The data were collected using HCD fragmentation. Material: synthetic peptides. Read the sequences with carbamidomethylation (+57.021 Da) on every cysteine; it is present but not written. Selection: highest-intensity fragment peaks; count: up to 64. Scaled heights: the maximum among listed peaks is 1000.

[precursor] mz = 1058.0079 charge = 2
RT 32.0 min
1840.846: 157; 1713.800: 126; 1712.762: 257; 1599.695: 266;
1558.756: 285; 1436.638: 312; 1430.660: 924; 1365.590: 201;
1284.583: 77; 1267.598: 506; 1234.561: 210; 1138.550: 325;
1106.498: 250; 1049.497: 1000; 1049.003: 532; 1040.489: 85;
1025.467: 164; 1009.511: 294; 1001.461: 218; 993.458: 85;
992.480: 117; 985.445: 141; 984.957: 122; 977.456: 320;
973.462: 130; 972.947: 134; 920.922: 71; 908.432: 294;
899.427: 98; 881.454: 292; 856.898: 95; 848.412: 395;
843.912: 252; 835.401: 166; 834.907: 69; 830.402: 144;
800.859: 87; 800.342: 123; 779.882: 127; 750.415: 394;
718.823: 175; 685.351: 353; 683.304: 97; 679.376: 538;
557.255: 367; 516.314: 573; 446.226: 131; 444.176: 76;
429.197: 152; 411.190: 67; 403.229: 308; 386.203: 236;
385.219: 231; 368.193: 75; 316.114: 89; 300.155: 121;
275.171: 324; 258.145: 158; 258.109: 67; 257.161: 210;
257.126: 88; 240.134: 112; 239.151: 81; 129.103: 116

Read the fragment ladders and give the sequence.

The precursor sits at m/z 1058.0079 with charge 2+, so the neutral mass is 2114.001 Da.

y series, read from the C-terminus, beginning at water plus a proton (19.018):
y2 275.171: +256.153 = a gap that could be K + Q
y3 403.229: +128.058 = Q
y4 516.314: +113.085 = L/I
y5 679.376: +163.062 = Y
y6 750.415: +71.039 = A
y7 881.454: +131.039 = M
y8 1009.511: +128.057 = Q
y9 1138.550: +129.039 = E
y10 1267.598: +129.048 = E
y11 1430.660: +163.062 = Y
y12 1558.756: +128.096 = K
Between the last y ion and the whole peptide (MH+): 556.25 = a gap that this step does not resolve

In the b series, reading runs from the N-terminus and begins at a proton (1.007):
b? 300.155: +299.148 = a gap that could be L/I + W
b? 429.197: +129.042 = E
b? 557.255: +128.058 = Q
b? 685.351: +128.096 = K
b? 848.412: +163.061 = Y
b? 977.456: +129.044 = E
b? 1106.498: +129.042 = E
b? 1234.561: +128.063 = Q
b? 1365.590: +131.029 = M
b? 1436.638: +71.048 = A
b? 1599.695: +163.057 = Y
b? 1840.846: +241.151 = a gap that could be L/I + Q
Last b ion to whole peptide (MH+, less water): 256.15 = a gap that could be K + Q

Reading, N- to C-terminus: [299.148]EQKYEEQMAYLQ[256.153] (unresolved stretches are given as masses). Mass does not tell L from I, so L stands for either.

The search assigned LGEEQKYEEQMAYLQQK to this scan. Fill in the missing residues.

299.148 = LGE (calculated 299.148)
256.153 = QK (calculated 256.154)
Whole peptide: calculated 2113.999 Da, measured 2114.001.

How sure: confident
Fragment assignments:
  129.10 y1-H2O+
  257.13 int QQ
  257.16 y2-H2O+
  258.11 int EQ
  258.15 y2-NH3+
  275.17 y2+
  300.16 b3+
  316.11 int GEE
  385.22 y3-H2O+
  386.20 y3-NH3+
  403.23 y3+
  411.19 b4-H2O+
  429.20 b4+
  516.31 y4+
  557.26 b5+
  679.38 y5+
  683.30 b11++
  685.35 b6+
  718.82 b12++
  750.42 y6+
  779.88 y12++
  830.40 b7-H2O+
  834.91 y13-H2O++
  835.40 y13-NH3++
  843.91 y13++
  848.41 b7+
  856.90 b14++
  881.45 y7+
  899.43 y14-H2O++
  908.43 y14++
  920.92 b15++
  972.95 y15++
  977.46 b8+
  984.96 b16++
  992.48 y8-NH3+
  1001.46 y16++
  1009.51 y8+
  1049.00 precursor-H2O++
  1049.50 precursor-NH3++
  1106.50 b9+
  1138.55 y9+
  1234.56 b10+
  1267.60 y10+
  1365.59 b11+
  1430.66 y11+
  1436.64 b12+
  1558.76 y12+
  1599.70 b13+
  1840.85 b15+